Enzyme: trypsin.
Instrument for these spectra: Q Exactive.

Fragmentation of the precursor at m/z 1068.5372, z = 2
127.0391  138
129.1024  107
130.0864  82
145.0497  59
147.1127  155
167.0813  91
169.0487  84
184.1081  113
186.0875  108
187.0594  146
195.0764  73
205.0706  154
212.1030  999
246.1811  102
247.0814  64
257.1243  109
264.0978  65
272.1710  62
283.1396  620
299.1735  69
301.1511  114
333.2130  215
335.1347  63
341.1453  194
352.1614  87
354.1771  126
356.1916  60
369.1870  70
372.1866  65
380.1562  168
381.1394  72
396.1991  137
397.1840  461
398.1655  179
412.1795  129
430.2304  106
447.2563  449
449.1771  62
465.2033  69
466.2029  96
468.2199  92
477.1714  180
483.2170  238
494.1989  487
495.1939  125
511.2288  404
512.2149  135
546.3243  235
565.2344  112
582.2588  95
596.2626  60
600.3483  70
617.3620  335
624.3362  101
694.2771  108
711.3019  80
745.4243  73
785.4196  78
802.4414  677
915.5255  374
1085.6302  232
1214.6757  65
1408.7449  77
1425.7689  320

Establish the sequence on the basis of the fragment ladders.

Charge 2+ and m/z 1068.5372 put the neutral mass of the precursor at 2135.060 Da.

Reading the y ions from the C-terminus, with water plus a proton (19.018) as the start:
y1 147.1127: +128.0949 = K
y2 246.1811: +99.0684 = V
y3 333.2130: +87.0319 = S
y4 447.2563: +114.0433 = N
y5 546.3243: +99.0680 = V
y6 617.3620: +71.0377 = A
y7 745.4243: +128.0623 = Q
y8 802.4414: +57.0171 = G
y9 915.5255: +113.0841 = L/I
y11 1085.6302: +170.1047 = a gap that fits A + V, or G + L/I (order open)
y12 1214.6757: +129.0455 = E
y14 1425.7689: +211.0932 = a gap that fits N + P (order open)
Mass difference, last y ion to MH+: 710.30 = residues left unassigned

Reading from the N-terminal end, the b series starts at a proton (1.007):
b 412.1795: +411.1722 = residues left unassigned
b 483.2170: +71.0375 = A
b 711.3019: +228.0849 = a gap that fits M + P, or N + N (order open)

These steps get as far as [411.1722 Da]A[228.0849 Da][211.0932 Da]E[170.1047 Da]LGQAVNSVK, leaving the gaps open. L is written for L/I.

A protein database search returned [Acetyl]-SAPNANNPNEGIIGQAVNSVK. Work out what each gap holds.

411.1722 Da is [Acetyl]-SAPN, whose residues add up to 411.175.
228.0849 Da is NN, whose residues add up to 228.086.
211.0932 Da is PN, whose residues add up to 211.096.
170.1047 Da is GI, whose residues add up to 170.106.
The whole peptide comes to 2135.061 Da, against 2135.060 measured.

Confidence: secure, 99%
Ions assigned:
y1-H2O	129.10
y1-NH3	130.09
y1	147.11
y2	246.18
GQA internal	257.12
APN internal	283.14
IGQ internal	299.17
VNS internal	301.15
y3	333.21
PNE internal	341.15
APNA internal	354.18
GQAV internal	356.19
AVNS internal	372.19
PNAN internal	397.18
PNEG internal	398.17
b4	412.18
y4-NH3	430.23
y4	447.26
b5	483.22
PNANN internal	511.23
y5	546.32
y6	617.36
PNEGII internal	624.34
b7-NH3	694.28
b7	711.30
y7	745.42
y8-NH3	785.42
y8	802.44
y9	915.53
y11	1085.63
y12	1214.68
y14-NH3	1408.74
y14	1425.77